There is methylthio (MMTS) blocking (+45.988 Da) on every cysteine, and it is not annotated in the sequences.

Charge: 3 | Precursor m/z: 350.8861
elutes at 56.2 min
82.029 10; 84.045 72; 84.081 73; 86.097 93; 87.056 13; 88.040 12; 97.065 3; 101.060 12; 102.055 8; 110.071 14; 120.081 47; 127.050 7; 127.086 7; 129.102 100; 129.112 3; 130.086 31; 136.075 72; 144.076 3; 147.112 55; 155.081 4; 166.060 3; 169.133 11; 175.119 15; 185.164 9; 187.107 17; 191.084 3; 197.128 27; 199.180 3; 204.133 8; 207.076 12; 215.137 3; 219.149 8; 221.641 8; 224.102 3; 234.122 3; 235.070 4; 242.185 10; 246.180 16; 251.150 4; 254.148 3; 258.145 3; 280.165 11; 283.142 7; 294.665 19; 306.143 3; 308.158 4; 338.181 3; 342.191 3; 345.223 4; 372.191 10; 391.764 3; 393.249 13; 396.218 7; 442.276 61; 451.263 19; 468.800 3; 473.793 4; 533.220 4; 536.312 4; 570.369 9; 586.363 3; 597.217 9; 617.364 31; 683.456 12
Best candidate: NGPVLKPGLR
Certainty: secure
Not ruled out: n/a
Chemical formula: C47H83N15O12; Error: +1.8 ppm; Share of listed intensity explained: 29%; Bond coverage: 7 of 9; From protein: Urea amidolyase (DUR1,2, P32528); Neutral mass: 1049.636 Da
Fragment annotation:
82.029 10 ?; 84.045 72 ?; 84.081 73 K-NH3 immonium; 86.097 93 L/I immonium; 87.056 13 a1; 88.040 12 ?; 97.065 3 ?; 101.060 12 ?; 102.055 8 ?; 110.071 14 ?; 120.081 47 ?; 127.050 7 ?; 127.086 7 ?; 129.102 100 ?; 129.112 3 R immonium; 130.086 31 ?; 136.075 72 ?; 144.076 3 a2; 147.112 55 ?; 155.081 4 ?; 166.060 3 ?; 169.133 11 ?; 175.119 15 y1; 185.164 9 ?; 187.107 17 ?; 191.084 3 ?; 197.128 27 ?; 199.180 3 ?; 204.133 8 ?; 207.076 12 ?; 215.137 3 ?; 219.149 8 ?; 221.641 8 y4++; 224.102 3 ?; 234.122 3 ?; 235.070 4 ?; 242.185 10 ?; 246.180 16 ?; 251.150 4 ?; 254.148 3 internal GPV; 258.145 3 ?; 280.165 11 ?; 283.142 7 ?; 294.665 19 ?; 306.143 3 ?; 308.158 4 ?; 338.181 3 ?; 342.191 3 ?; 345.223 4 y3; 372.191 10 ?; 391.764 3 y7++; 393.249 13 ?; 396.218 7 ?; 442.276 61 y4; 451.263 19 ?; 468.800 3 y9++; 473.793 4 ?; 533.220 4 ?; 536.312 4 ?; 570.369 9 y5; 586.363 3 ?; 597.217 9 ?; 617.364 31 ?; 683.456 12 y6

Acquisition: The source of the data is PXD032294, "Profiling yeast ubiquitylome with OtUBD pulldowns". Source organism: Saccharomyces cerevisiae. Protein cleavage by trypsin. MS/MS acquired on Q Exactive.